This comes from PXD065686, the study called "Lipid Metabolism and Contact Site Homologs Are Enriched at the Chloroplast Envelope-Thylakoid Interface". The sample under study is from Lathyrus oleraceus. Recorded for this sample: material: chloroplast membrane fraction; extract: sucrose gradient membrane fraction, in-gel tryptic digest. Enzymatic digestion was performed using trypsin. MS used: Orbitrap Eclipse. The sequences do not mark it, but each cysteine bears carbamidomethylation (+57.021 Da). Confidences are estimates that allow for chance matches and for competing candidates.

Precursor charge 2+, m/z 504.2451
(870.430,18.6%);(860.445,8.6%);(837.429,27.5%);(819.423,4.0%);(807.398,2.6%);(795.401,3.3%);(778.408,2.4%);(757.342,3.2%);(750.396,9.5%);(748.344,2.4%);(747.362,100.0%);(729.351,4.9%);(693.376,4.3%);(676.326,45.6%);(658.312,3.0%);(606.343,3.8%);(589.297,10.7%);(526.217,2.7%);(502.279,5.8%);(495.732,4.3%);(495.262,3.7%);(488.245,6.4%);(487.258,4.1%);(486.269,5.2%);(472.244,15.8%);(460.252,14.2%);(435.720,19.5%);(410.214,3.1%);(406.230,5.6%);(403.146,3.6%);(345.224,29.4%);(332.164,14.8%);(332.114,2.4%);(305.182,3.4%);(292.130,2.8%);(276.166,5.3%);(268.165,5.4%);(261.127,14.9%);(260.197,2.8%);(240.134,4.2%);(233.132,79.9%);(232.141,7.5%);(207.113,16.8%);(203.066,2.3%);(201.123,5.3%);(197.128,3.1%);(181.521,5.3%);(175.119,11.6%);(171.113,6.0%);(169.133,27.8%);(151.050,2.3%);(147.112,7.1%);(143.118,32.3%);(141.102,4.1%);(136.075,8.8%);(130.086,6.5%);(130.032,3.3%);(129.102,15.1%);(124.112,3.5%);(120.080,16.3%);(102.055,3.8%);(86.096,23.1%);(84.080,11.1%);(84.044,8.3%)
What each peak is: 175.119 = y1 +R; 232.141 = y2 +G; 345.224 = y3 +I; 460.252 = y4 +D; 589.297 = y5 +E; 676.326 = y6 +S; 747.362 = y7 +A; 860.445 = y8 +I; 261.127 = b2 +M[+15.9949]I; 332.164 = b3 +A; 658.312 = y6-H2O; 729.351 = y7-H2O; 197.128 = b2-CH4SO; 268.165 = b3-CH4SO; 233.132 = a2; 472.244 = parent-CH4SO(2+); 495.732 = parent-NH3(2+); 143.118 = int IG-CO; 171.113 = int IG; 403.146 = int ASED; 84.044 = imm. E-H2O; 86.096 = imm. L/I; 102.055 = imm. E
Call: M[+15.9949]IASEDIGR
Confidence: 0.99
Other contenders: none
Mods: oxidation on M1
Molecular formula: C40H70N12O16S
Calculated monoisotopic mass: 1006.4753 Da
Share of listed intensity explained: 61%
Cleavages seen: 8 of 8
Protein: Complex III subunit II (KIW84_045995, A0A9D4XLW6)
Residues: 484-492
Protein's organism: Pisum sativum
Precursor neutral mass: 1006.476 Da
Order taken from the database: none